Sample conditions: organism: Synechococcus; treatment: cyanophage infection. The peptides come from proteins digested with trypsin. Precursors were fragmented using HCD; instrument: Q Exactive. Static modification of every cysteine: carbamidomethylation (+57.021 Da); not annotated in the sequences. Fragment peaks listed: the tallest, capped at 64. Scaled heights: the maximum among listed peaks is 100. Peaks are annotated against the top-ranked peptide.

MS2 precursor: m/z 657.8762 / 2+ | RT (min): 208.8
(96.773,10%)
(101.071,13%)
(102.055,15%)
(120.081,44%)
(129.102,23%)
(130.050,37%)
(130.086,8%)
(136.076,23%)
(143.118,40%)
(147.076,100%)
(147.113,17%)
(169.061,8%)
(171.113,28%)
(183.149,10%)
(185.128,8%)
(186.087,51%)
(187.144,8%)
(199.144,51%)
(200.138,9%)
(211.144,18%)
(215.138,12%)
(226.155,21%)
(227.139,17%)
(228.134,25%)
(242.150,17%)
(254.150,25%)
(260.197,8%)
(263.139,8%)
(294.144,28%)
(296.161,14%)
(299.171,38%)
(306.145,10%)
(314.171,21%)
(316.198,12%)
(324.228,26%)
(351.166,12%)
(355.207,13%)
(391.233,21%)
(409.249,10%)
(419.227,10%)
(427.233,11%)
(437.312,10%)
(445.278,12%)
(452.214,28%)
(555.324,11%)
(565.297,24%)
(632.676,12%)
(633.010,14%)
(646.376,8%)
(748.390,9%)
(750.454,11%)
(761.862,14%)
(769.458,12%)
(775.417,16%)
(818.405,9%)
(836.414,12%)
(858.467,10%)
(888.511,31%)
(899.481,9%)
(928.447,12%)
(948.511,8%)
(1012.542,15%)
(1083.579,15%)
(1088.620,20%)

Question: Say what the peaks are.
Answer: y1 (147.076), y2 (294.144), y3 (351.166), y4 (452.214), y5 (565.297), y8 (888.511), b2 (186.087), b3 (299.171), b4 (427.233), b7 (750.454), y1-NH3 (130.050), b2-NH3 (169.061), int TGF (306.145), int PLL (324.228), int ITGF (419.227), int PLLI (437.312), Imm-Q (101.071), Imm-F (120.081)

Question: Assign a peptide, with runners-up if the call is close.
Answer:
  ANLQPLLITGFQ [0.99]

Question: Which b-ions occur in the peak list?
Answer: b2, b3, b4 and b7.

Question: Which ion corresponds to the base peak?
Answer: m/z 147.076, ion y1, the last residue (Q), charge 1+.